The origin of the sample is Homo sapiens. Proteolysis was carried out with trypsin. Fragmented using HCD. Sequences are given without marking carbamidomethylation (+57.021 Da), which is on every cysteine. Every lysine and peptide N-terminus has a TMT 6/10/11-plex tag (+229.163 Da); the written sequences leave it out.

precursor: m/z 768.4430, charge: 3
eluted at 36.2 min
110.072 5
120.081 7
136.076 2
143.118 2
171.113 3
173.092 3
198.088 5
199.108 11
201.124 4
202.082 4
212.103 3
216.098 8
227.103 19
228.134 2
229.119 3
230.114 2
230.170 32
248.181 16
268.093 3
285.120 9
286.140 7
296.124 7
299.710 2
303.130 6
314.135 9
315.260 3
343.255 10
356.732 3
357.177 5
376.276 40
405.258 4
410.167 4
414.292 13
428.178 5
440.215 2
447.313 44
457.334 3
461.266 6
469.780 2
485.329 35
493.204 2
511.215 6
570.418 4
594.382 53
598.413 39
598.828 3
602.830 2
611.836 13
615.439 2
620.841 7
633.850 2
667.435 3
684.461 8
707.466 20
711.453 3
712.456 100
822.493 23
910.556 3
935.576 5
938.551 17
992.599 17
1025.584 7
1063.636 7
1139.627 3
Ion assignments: 376.28 is y1; 447.31 is y2; 594.38 is y3; 707.47 is y4; 822.49 is y5; 935.58 is y6; 992.60 is y7; 1063.64 is y8; 343.26 is b1; 414.29 is b2; 485.33 is b3; 598.41 is b4; 712.46 is b5; 938.55 is b7; 1025.58 is b8; 1139.63 is b9; 315.26 is a1; 457.33 is a3; 570.42 is a4; 684.46 is a5; 910.56 is a7; 143.12 is int(GL-CO); 171.11 is int(GL); 173.09 is int(TA); 198.09 is int(NT-H2O); 199.11 is int(PE-CO); 201.12 is int(LD-CO); 202.08 is int(SN); 212.10 is int(NP); 216.10 is int(NT); 227.10 is int(PE); 228.13 is int(LN); 229.12 is int(LD); 230.11 is int(TAG); 285.12 is int(SNT-H2O); 286.14 is int(GLD); 296.12 is int(PES-H2O); 303.13 is int(SNT); 314.14 is int(PES); 357.18 is int(AGLD); 428.18 is int(NPES); 120.08 is F immonium; 230.17 is tag ion
Top hit: LAALNPESNTAGLDIFAK (very high)
Molecular formula: C98[13C]8H173N23[15N]2O31
Calculated mass: 2302.2938 Da
Cleavages seen: 16 of 17
From protein: Chloride intracellular channel protein 1 (CLIC1, O00299)
Protein positions: 96-113
Observed mass: 2302.307 Da
Order taken from the database: P6-E7